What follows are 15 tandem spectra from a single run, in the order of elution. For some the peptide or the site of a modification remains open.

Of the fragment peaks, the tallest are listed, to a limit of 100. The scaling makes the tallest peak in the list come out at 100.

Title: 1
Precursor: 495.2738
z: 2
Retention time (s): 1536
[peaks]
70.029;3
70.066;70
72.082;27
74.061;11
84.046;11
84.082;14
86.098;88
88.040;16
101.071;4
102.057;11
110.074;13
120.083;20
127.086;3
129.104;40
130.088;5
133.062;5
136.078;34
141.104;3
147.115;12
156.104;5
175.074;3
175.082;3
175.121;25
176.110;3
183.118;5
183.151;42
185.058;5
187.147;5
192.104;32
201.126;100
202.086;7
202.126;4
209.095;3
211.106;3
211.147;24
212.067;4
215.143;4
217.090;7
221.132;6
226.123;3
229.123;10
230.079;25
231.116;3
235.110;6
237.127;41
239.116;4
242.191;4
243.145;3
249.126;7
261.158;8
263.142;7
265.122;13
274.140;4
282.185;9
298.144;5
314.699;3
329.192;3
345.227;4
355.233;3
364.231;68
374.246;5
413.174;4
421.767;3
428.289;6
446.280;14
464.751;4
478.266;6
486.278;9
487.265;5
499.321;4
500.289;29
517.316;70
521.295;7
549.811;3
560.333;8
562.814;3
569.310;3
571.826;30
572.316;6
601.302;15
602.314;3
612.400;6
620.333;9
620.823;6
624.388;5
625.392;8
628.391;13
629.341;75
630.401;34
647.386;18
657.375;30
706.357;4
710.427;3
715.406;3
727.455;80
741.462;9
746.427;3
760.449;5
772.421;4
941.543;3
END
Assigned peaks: 147.115 [y1+] | 261.158 [y2+] | 374.246 [y3+] | 560.333 [y5+] | 647.386 [y6+] | 760.449 [y7+] | 230.079 [b2+] | 129.104 [y1-H2O+] | 130.088 [y1-NH3+] | 243.145 [y2-H2O+] | 212.067 [b2-H2O+] | 413.174 [b4-NH3+] | 88.040 [a1+] | 202.086 [a2+] | 72.082 [imm(V)] | 84.082 [imm(K-NH3)] | 86.098 [imm(L/I)]
Possible peptides:
#1 DNISSVLNK - about even, 50%
#2 none of these - about even, 50%

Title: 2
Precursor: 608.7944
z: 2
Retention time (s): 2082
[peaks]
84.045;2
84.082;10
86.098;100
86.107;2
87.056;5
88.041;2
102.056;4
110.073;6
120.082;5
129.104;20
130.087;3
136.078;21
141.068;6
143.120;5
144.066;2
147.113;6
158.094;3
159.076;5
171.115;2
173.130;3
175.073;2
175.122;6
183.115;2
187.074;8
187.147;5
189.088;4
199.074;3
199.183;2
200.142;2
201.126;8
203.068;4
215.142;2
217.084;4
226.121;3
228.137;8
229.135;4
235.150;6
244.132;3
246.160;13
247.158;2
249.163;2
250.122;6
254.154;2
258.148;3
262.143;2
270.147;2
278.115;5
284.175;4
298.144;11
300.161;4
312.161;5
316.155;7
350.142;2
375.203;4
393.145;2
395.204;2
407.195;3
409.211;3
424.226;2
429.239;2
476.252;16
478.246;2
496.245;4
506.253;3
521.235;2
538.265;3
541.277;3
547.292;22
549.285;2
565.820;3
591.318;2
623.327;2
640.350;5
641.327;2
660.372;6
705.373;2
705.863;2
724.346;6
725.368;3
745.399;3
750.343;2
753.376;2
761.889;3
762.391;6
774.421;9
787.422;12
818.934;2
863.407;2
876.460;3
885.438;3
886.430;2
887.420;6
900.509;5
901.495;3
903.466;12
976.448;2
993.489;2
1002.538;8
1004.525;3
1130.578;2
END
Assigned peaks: 147.113 [y1+] | 424.226 [y3+] | 538.265 [y4+] | 724.346 [y5+] | 887.420 [y6+] | 217.084 [b2+] | 129.104 [y1-H2O+] | 130.087 [y1-NH3+] | 407.195 [y3-NH3+] | 521.235 [y4-NH3+] | 199.074 [b2-H2O+] | 312.161 [b3-H2O+] | 88.041 [a1+] | 189.088 [a2+] | 84.082 [imm(K-NH3)] | 86.098 [imm(L/I)] | 87.056 [imm(N)] | 136.078 [imm(Y)]
Possible peptides:
#1 DTLYWNNYK - highly likely, 90%
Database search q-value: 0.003
Order not shown by the fragments: D1-T2, N7-Y8

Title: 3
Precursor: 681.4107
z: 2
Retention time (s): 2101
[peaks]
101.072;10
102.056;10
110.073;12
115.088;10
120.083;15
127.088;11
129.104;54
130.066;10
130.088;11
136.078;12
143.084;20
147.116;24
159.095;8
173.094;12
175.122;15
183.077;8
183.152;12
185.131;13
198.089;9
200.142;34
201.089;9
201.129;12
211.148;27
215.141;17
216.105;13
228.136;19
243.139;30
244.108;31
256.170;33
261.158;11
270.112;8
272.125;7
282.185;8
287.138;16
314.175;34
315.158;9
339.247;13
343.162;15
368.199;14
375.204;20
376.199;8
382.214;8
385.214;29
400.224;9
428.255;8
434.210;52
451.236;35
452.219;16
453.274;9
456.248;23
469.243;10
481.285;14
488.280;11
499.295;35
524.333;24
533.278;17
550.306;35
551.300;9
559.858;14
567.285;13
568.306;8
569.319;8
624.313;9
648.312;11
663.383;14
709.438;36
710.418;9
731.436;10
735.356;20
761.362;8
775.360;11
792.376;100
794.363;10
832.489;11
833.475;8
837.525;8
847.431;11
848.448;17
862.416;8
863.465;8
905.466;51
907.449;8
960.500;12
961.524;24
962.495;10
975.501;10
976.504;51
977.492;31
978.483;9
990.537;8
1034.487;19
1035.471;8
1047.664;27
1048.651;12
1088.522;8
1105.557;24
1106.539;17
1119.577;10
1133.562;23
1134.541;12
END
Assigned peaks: 147.116 [y1+] | 499.295 [y5+] | 709.438 [y7+] | 837.525 [y8+] | 1047.664 [y10+] | 524.333 [y10++] | 559.858 [y11++] | 244.108 [b2+] | 129.104 [y1-H2O+] | 130.088 [y1-NH3+] | 200.142 [y2-H2O+] | 201.129 [y2-NH3+] | 385.214 [y4-NH3+] | 481.285 [y5-H2O+] | 159.095 [imm(W)]
Possible peptides:
#1 GWAPLKPLPPSAK - more likely than not, 80%
#2 none of these - less likely, 20%

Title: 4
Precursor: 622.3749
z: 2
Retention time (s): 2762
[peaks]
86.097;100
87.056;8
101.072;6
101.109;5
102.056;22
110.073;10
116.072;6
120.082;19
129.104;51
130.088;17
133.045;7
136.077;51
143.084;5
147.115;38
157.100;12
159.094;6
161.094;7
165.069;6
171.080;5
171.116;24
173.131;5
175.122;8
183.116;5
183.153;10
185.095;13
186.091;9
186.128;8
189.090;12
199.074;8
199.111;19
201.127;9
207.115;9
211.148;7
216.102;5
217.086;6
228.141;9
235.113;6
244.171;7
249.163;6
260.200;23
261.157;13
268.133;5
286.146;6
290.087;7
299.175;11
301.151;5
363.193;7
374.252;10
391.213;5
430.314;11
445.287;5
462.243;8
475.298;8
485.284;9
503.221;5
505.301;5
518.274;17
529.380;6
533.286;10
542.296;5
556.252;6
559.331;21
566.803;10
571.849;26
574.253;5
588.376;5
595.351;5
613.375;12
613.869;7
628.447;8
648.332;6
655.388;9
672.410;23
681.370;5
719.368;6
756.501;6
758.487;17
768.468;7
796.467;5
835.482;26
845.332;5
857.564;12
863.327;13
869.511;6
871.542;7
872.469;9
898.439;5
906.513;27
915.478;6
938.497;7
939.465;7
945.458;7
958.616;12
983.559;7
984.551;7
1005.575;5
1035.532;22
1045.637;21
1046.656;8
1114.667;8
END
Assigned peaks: 147.115 [y1+] | 260.200 [y2+] | 529.380 [y5+] | 628.447 [y6+] | 756.501 [y7+] | 1045.637 [y10+] | 571.849 [y11++] | 199.111 [b2+] | 286.146 [b3+] | 984.551 [b10+] | 129.104 [y1-H2O+] | 130.088 [y1-NH3+] | 268.133 [b3-H2O+] | 171.116 [a2+] | 86.097 [imm(L/I)] | 101.072 [imm(Q)] | 101.109 [imm(K)]
Possible peptides:
#1 TPSTTQVVGILK - almost certain, 99%
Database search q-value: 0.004
Order not shown by the fragments: V8-I10

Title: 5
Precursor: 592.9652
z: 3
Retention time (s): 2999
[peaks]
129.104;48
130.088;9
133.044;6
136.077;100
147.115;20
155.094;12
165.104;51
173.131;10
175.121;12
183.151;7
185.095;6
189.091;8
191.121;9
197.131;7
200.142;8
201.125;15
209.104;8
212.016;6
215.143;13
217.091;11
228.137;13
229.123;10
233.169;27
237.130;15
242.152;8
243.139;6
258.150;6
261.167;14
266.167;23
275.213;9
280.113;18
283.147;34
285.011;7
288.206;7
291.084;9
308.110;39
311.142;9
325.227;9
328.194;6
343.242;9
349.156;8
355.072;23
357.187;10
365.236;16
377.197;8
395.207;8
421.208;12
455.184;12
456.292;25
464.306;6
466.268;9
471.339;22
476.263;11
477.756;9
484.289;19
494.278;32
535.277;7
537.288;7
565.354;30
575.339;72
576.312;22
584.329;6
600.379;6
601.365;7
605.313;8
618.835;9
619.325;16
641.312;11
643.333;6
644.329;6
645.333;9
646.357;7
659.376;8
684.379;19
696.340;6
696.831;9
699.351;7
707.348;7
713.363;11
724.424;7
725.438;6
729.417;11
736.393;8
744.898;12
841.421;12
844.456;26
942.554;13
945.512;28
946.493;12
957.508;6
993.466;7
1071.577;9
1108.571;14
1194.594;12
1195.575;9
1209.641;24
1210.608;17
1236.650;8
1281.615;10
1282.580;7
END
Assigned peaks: 147.115 [y1+] | 275.213 [y2+] | 471.339 [y4+] | 600.379 [y5+] | 729.417 [y6+] | 844.456 [y7+] | 945.512 [y8+] | 1108.571 [y9+] | 605.313 [y10++] | 308.110 [b2+] | 455.184 [b3+] | 129.104 [y1-H2O+] | 130.088 [y1-NH3+] | 280.113 [a2+] | 133.044 [imm(C(cam))] | 136.077 [imm(Y)]
Possible peptides:
#1 FC[Carbamidomethyl]FITYTDEEPVKK - almost certain, 99%
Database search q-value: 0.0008
Order not shown by the fragments: F1-C2, P11-V12

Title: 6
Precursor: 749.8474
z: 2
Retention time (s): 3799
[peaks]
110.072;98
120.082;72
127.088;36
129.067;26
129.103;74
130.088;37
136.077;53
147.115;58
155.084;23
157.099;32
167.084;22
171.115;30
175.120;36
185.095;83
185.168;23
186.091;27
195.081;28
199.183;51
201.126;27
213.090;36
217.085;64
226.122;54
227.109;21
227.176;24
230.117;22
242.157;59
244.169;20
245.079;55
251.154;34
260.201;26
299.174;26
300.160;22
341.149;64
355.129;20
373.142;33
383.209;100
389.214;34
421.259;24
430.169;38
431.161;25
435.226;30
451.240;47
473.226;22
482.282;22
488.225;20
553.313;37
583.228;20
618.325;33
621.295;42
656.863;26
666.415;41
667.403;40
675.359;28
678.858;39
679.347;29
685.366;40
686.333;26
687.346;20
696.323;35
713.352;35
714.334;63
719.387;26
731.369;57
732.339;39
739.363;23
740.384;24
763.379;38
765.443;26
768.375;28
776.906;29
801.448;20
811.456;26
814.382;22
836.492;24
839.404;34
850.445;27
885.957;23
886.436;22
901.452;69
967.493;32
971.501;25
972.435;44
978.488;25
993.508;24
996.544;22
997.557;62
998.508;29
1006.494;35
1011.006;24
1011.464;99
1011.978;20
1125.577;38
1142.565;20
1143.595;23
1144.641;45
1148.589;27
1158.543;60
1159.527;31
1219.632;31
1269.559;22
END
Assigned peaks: 147.115 [y1+] | 435.226 [y4+] | 621.295 [y5+] | 768.375 [y6+] | 839.404 [y7+] | 1011.464 [y9+] | 1158.543 [y10+] | 213.090 [b2+] | 341.149 [b3+] | 488.225 [b4+] | 129.103 [y1-H2O+] | 130.088 [y1-NH3+] | 1269.559 [y11-NH3+] | 195.081 [b2-H2O+] | 185.095 [a2+] | 120.082 [imm(F)]
Possible peptides:
#1 DPQFGDAFWNSSK - almost certain, 99%
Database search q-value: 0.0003
Order not shown by the fragments: D1-P2, G5-D6, N10-S12

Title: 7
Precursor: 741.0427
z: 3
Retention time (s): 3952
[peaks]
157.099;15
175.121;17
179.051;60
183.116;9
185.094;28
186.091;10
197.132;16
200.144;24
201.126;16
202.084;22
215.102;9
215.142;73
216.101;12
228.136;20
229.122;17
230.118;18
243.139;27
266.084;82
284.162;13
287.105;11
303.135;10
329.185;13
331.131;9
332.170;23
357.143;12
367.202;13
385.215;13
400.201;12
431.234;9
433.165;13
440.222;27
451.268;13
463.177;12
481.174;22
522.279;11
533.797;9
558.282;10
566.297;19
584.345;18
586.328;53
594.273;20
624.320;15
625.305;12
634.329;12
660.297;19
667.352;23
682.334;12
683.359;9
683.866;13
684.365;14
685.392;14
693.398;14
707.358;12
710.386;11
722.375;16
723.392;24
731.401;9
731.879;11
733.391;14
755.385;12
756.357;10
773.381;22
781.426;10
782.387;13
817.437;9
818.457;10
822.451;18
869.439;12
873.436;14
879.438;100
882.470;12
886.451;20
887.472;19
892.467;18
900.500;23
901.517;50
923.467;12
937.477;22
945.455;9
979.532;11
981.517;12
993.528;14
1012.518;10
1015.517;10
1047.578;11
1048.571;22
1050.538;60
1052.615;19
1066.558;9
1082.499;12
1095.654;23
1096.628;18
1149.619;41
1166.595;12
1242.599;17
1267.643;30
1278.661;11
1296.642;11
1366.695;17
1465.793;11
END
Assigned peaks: 175.121 [y1+] | 451.268 [y3+] | 566.297 [y4+] | 667.352 [y5+] | 782.387 [y6+] | 879.438 [y7+] | 440.222 [y7++] | 731.879 [y13++] | 230.118 [b2+] | 1242.599 [b11+] | 873.436 [y15-NH3++]
Possible peptides:
#1 TQMPHYSVLGQVPDTDIYR selected as M+1 - more likely than not, 75%
#2 none of these - less likely, 25%

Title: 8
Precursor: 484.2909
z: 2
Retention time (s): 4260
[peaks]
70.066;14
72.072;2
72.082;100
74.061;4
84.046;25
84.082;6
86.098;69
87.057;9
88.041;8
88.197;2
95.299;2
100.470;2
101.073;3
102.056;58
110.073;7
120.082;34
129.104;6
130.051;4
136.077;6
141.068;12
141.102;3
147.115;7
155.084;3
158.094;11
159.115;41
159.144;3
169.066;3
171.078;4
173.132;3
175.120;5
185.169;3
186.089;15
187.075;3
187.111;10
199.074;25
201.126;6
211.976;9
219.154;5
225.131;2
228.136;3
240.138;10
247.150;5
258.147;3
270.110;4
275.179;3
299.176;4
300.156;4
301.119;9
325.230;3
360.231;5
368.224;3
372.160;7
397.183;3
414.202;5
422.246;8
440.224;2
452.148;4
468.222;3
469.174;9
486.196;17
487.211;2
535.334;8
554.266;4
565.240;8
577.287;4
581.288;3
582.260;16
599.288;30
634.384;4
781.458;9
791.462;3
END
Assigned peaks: 147.115 [y1+] | 275.179 [y2+] | 422.246 [y3+] | 535.334 [y4+] | 634.384 [y5+] | 781.458 [y6+] | 187.111 [b2+] | 129.104 [y1-H2O+] | 258.147 [y2-NH3+] | 159.115 [a2+] | 360.231 [internal FVI] | 72.082 [imm(V)] | 84.046 [imm(Q-NH3)] | 84.082 [imm(K-NH3)] | 86.098 [imm(L/I)] | 101.073 [imm(Q)] | 120.082 [imm(F)]
Possible peptides:
#1 SVFVIFQK - about even, 60%
#2 none of these - about even, 40%

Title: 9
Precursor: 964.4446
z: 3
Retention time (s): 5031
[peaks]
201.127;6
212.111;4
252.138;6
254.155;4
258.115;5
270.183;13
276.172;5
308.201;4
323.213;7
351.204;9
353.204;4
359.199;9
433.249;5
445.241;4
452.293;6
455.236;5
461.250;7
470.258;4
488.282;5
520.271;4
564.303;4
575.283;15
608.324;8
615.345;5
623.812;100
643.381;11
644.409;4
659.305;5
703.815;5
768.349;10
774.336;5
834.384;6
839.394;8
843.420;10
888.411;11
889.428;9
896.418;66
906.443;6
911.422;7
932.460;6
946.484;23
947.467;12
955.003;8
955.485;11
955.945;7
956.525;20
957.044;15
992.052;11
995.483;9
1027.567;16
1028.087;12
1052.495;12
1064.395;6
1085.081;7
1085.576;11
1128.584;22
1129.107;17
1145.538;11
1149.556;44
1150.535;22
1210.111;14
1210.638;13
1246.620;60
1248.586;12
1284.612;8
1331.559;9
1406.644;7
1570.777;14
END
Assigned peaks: 276.172 [y2+] | 461.250 [y4+] | 608.324 [y5+] | 768.349 [y6+] | 839.394 [y7+] | 896.418 [y8+] | 995.483 [y9+] | 1052.495 [y10+] | 1149.556 [y11+] | 575.283 [y11++] | 1246.620 [y12+] | 623.812 [y12++] | 1406.644 [y13+] | 703.815 [y13++] | 270.183 [b3+] | 433.249 [b4+] | 201.127 [internal SI] | 252.138 [internal PPG] | 254.155 [internal PGV] | 351.204 [internal PPGV]
Possible peptides:
#1 GLVYM[Oxidation]SIC[Carbamidomethyl]GENENC[Carbamidomethyl]PPGVGAC[Carbamidomethyl]FGQTR selected as M+2 - more likely than not, 80%
#2 none of these - less likely, 20%

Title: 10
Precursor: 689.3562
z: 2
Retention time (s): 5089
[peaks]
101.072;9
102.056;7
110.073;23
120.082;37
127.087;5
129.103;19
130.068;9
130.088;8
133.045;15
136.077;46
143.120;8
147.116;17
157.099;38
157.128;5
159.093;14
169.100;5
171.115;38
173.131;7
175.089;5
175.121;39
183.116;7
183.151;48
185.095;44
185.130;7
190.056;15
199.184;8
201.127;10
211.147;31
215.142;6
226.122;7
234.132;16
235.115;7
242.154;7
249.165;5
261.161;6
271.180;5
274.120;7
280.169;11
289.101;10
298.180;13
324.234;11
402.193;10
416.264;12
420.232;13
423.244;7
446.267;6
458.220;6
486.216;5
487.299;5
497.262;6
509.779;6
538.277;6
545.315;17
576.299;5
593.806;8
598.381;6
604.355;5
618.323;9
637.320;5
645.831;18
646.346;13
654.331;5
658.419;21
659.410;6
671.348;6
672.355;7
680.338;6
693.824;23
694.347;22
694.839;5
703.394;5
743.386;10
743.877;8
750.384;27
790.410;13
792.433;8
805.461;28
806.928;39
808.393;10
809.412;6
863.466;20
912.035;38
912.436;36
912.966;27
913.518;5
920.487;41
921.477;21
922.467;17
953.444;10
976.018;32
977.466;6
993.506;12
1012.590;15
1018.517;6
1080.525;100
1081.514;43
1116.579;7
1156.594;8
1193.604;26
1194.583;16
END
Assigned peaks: 175.121 [y1+] | 416.264 [y3+] | 545.315 [y4+] | 805.461 [y6+] | 920.487 [y7+] | 1080.525 [y8+] | 1193.604 [y9+] | 645.831 [y10++] | 185.095 [b2+] | 298.180 [b3+] | 637.320 [y10-NH3++] | 280.169 [b3-H2O+] | 157.099 [a2+] | 680.338 [parent-H2O++] | 101.072 [imm(Q)] | 102.056 [imm(E)] | 120.082 [imm(F)] | 133.045 [imm(C(cam))]
Possible peptides:
#1 SPIC[Carbamidomethyl]DFLELQR - almost certain, 99%
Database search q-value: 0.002
Order not shown by the fragments: F6-L7, L9-Q10

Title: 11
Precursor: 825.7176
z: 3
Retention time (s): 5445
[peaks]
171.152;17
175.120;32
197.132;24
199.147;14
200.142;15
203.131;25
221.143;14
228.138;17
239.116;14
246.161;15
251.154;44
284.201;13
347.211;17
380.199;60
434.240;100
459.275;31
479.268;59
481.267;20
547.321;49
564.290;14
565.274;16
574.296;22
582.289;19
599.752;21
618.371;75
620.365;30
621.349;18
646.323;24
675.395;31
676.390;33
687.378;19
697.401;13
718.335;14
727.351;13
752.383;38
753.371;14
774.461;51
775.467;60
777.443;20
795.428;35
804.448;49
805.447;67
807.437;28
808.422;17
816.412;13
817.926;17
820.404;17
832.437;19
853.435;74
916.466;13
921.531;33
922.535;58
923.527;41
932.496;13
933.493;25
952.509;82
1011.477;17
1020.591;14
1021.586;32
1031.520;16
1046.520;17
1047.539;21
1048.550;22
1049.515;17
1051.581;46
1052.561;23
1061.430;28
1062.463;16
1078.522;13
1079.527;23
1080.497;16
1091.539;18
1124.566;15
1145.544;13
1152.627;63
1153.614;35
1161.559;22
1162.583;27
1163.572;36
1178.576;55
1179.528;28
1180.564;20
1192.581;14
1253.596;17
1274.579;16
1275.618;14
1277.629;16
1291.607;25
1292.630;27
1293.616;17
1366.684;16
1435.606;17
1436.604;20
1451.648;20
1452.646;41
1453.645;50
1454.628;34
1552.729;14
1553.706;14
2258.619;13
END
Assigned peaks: 175.120 [y1+] | 459.275 [y5+] | 574.296 [y6+] | 687.378 [y7+] | 1091.539 [y10+] | 1178.576 [y11+] | 1277.629 [y12+] | 239.116 [b2+] | 1061.430 [b8+] | 599.752 [b9++] | 1161.559 [y11-NH3+]
Possible peptides:
#1 HTDEMFWNHVSMC[Carbamidomethyl]ILN[Deamidated]GGGIR - highly likely, 90%
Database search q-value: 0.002
Order not shown by the fragments: H1-T2, D3-N8, M12-I14, G17-I20

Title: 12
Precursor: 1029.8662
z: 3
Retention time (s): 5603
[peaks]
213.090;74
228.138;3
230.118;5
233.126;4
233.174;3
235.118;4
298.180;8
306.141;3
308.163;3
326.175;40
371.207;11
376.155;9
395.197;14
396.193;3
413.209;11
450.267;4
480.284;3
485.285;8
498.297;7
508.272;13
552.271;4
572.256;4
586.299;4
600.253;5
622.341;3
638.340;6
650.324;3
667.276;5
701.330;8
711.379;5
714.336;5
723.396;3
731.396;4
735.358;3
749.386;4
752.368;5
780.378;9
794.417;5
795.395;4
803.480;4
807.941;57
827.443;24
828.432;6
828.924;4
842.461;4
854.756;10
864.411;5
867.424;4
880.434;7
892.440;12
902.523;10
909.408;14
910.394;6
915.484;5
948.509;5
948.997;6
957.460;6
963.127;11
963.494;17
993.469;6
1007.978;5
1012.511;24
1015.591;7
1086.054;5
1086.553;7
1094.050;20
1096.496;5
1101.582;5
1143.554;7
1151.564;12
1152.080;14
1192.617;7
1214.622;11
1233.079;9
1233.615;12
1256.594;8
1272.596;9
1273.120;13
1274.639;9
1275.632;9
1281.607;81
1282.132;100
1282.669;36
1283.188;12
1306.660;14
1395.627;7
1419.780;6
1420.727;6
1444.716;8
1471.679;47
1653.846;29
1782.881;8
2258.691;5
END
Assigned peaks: 371.207 [y3+] | 508.272 [y4+] | 749.386 [y6+] | 880.434 [y7+] | 1192.617 [y10+] | 1306.660 [y11+] | 1419.780 [y12+] | 1653.846 [y14+] | 827.443 [y14++] | 1782.881 [y15+] | 948.509 [y16++] | 1012.511 [y18++] | 1094.050 [y19++] | 1151.564 [y20++] | 1233.079 [y21++] | 1281.607 [y22++] | 298.180 [b3+] | 413.209 [b4+] | 731.396 [y6-H2O+] | 1272.596 [y22-H2O++] | 1273.120 [y22-NH3++] | 395.197 [b4-H2O+] | 1282.132 [b23-NH3++]
Possible peptides:
#1 SLPDLPYDYGALEPHINAQIMQLHHSK - almost certain, 99%
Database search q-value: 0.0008
Order not shown by the fragments: S1-P3, G10-A11, P14-H15, A18-I20, Q22-L23, H25-K27

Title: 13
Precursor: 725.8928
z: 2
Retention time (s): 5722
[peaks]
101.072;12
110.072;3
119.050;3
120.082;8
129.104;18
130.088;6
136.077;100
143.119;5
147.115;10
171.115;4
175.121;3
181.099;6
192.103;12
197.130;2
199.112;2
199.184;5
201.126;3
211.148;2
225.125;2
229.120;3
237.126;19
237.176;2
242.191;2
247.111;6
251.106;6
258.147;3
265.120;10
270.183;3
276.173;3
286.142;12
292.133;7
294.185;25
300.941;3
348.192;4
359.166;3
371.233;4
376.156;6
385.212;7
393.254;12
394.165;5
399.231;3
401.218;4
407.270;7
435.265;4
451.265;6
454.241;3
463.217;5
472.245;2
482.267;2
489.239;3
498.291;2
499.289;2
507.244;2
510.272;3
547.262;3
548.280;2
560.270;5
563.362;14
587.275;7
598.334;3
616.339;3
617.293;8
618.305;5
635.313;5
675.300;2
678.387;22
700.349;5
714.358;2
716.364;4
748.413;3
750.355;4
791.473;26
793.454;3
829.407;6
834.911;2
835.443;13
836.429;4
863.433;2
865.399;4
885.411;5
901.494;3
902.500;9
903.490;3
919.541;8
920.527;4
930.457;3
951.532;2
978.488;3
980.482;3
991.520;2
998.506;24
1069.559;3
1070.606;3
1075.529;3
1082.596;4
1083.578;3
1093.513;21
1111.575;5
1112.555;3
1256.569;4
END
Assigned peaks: 175.121 [y1+] | 401.218 [y3+] | 548.280 [y4+] | 635.313 [y5+] | 748.413 [y6+] | 835.443 [y7+] | 998.506 [y8+] | 1111.575 [y9+] | 616.339 [b5+] | 903.490 [b8+] | 618.305 [y5-NH3+] | 980.482 [y8-H2O+] | 435.265 [b4-H2O+] | 598.334 [b5-H2O+] | 199.112 [a2+] | 348.192 [internal LSF] | 120.082 [imm(F)] | 136.077 [imm(Y)]
Possible peptides:
#1 EPLIYSLSFPER - highly likely, 95%
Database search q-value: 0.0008
Order not shown by the fragments: E1-L3, P10-E11

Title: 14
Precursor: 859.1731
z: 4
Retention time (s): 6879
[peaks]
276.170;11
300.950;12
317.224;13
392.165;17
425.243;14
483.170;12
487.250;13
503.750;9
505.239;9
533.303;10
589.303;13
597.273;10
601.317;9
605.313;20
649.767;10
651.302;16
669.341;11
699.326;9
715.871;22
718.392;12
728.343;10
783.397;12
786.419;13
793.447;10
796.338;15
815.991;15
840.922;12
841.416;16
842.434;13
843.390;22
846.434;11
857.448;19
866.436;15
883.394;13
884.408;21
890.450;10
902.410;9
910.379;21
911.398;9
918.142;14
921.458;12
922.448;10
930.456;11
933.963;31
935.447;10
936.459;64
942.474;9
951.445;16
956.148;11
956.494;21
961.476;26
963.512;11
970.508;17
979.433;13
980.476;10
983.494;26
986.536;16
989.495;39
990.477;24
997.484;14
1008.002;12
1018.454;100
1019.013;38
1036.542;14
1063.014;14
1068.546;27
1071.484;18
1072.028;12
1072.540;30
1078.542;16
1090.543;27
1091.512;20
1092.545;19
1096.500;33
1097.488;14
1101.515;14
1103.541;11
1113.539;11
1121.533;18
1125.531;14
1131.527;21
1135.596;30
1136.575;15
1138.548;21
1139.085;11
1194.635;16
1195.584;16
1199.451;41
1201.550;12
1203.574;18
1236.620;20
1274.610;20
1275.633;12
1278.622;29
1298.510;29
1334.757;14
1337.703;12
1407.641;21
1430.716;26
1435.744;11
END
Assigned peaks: 786.419 [y6+] | 857.448 [y7+] | 1194.635 [y10+] | 783.397 [y13++] | 840.922 [y14++] | 890.450 [y15++] | 933.963 [y16++] | 983.494 [y17++] | 1019.013 [y18++] | 1068.546 [y19++] | 951.445 [y25+++] | 1121.533 [y29+++] | 796.338 [b7+] | 910.379 [b8+] | 1199.451 [b10+] | 1298.510 [b11+] | 649.767 [b11++] | 883.394 [b24+++] | 589.303 [y10-NH3++] | 841.416 [y14++ isotope]
Possible peptides:
#1 AN[Ammonia-loss]EFHDVNC[Carbamidomethyl]EVVAVSVDSHFSHLAWINTPR - about even, 50%
#2 ANEFHDVN[Ammonia-loss]C[Carbamidomethyl]EVVAVSVDSHFSHLAWINTPR - less likely, 15%
#3 none of these - less likely, 35%
Too few site-determining ions to place the modification firmly.

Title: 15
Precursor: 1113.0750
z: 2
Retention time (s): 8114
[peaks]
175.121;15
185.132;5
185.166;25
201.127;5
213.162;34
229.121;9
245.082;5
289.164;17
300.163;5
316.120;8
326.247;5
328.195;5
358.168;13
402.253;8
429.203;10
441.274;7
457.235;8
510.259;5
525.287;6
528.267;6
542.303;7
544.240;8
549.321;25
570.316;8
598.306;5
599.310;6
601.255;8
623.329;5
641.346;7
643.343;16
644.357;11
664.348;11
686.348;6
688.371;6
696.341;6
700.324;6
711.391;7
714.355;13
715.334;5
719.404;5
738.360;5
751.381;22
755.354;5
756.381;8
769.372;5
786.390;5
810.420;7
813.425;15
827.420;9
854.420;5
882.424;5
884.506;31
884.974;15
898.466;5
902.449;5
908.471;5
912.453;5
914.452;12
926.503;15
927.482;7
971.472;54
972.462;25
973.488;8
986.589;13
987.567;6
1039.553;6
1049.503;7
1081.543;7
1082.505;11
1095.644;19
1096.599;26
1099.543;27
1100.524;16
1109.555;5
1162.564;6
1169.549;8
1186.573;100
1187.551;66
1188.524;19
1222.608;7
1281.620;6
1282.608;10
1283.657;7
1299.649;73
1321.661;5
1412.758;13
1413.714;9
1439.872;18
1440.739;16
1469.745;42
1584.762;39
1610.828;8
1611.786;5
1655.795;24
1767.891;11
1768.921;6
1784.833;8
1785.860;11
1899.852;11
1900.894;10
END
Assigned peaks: 175.121 [y1+] | 289.164 [y2+] | 402.253 [y3+] | 549.321 [y4+] | 664.348 [y5+] | 751.381 [y6+] | 914.452 [y7+] | 971.472 [y8+] | 1099.543 [y9+] | 1186.573 [y10+] | 1299.649 [y11+] | 1469.745 [y13+] | 1584.762 [y14+] | 1655.795 [y15+] | 1784.833 [y16+] | 1899.852 [y17+] | 213.162 [b2+] | 326.247 [b3+] | 441.274 [b4+] | 570.316 [b5+] | 641.346 [b6+] | 756.381 [b7+] | 926.503 [b9+] | 1039.553 [b10+] | 1082.505 [y9-NH3+] | 1169.549 [y10-NH3+] | 1281.620 [y11-H2O+] | 1282.608 [y11-NH3+] | 623.329 [b6-H2O+] | 738.360 [b7-H2O+] | 908.471 [b9-H2O+] | 185.166 [a2+] | 429.203 [internal LDEA] | 457.235 [internal VLDE]
Possible peptides:
#1 LVLDEADGLLSQGYSDFINR - almost certain, 99%
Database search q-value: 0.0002
Order not shown by the fragments: L1-V2, G8-L9

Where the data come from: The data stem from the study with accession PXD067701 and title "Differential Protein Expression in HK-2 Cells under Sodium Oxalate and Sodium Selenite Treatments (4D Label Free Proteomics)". The analysed material came from Homo sapiens. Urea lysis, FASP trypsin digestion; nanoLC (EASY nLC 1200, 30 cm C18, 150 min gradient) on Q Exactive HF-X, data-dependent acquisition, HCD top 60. Conditions of this sample: strain: HK-2; material: cells; treatment: sodium oxalate. Enzyme: trypsin. Fragmentation = HCD.